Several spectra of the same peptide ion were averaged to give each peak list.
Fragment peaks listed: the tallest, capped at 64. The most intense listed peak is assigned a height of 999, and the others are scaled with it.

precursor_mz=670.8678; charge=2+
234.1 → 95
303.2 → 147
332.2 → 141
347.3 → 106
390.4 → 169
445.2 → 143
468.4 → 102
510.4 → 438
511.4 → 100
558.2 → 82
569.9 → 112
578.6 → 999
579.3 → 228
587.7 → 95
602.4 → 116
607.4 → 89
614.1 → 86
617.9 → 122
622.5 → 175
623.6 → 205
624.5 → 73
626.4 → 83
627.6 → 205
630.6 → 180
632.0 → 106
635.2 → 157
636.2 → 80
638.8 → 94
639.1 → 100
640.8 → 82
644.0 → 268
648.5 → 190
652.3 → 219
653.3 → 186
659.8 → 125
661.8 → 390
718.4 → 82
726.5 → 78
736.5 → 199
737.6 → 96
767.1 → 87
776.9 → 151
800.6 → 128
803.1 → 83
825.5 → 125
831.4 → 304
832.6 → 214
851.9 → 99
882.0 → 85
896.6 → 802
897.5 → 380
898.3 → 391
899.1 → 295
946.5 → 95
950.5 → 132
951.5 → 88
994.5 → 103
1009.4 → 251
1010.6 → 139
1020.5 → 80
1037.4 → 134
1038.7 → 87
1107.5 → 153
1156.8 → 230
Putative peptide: SPFLC(cam)LIYISK
Match probability: 0.99
Modified residues: carbamidomethylation on C5; Chemical formula: C64H101N13O16S; Calculated monoisotopic mass: 1339.7210 Da; Matched intensity: 37%; From protein: Pre-mRNA-splicing factor cwf11 (cwf11, O94508); Protein positions: 526-536; Organism: Schizosaccharomyces pombe; Residues whose order the peaks leave open: S10-K11
Interpreted peaks:
234.1	y2
347.3	y3
510.4	y4
623.6	y5
736.5	y6
896.6	y7
1156.8	y9
627.6	y10++
332.2	b3
445.2	b4
718.4	b6
831.4	b7
994.5	b8
1107.5	b9
661.8	p-H2O++
511.4	y4 M+1
624.5	y5 M+1
737.6	y6 M+1
897.5	y7 M+1

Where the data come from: Sample origin: Schizosaccharomyces pombe. Peptides were fragmented with CID. Fragment masses are of low resolution, good to about 0.5 m/z.